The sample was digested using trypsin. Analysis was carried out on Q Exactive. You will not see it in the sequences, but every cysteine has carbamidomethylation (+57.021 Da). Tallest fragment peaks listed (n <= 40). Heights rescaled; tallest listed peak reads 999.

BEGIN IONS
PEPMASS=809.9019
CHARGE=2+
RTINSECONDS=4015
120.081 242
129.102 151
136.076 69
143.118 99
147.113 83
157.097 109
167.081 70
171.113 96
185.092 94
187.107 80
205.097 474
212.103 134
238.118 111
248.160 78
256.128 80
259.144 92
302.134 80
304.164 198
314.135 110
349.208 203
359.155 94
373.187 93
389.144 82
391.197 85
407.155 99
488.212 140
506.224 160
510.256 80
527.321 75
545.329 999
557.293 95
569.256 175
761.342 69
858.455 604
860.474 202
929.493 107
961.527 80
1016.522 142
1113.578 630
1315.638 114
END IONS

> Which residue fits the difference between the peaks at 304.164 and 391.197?
The gap is 87.033, which matches serine (S), residue mass 87.032.

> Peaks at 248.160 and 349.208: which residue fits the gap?
gap=101.048; residue=threonine (T); residue mass=101.048

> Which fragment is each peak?
y5 at 545.329, y11 at 1113.578, y8 at 858.455, b2 at 205.097, immonium F at 120.081, y3 at 349.208, b3 at 304.164, int PSAPTD at 569.256, b5 at 506.224, y1-H2O at 129.102, y10 at 1016.522, b5-H2O at 488.212, y13 at 1315.638, int PSA-H2O at 238.118, int PTD at 314.135, int GV at 157.097, y9 at 929.493, y11++ at 557.293, int GVSD at 359.155, int PS at 185.092, b4-H2O at 373.187, b4 at 391.197, y1 at 147.113, int PSA at 256.128, int VS at 187.107, int PTDPV at 510.256, int VSD at 302.134, y2 at 248.160, y5-H2O at 527.321, int PS-H2O at 167.081, b8 at 761.342

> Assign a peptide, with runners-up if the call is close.
FGVSDPSAPTDPVTTK
Certainty: 0.99
Lower-ranked matches: nothing close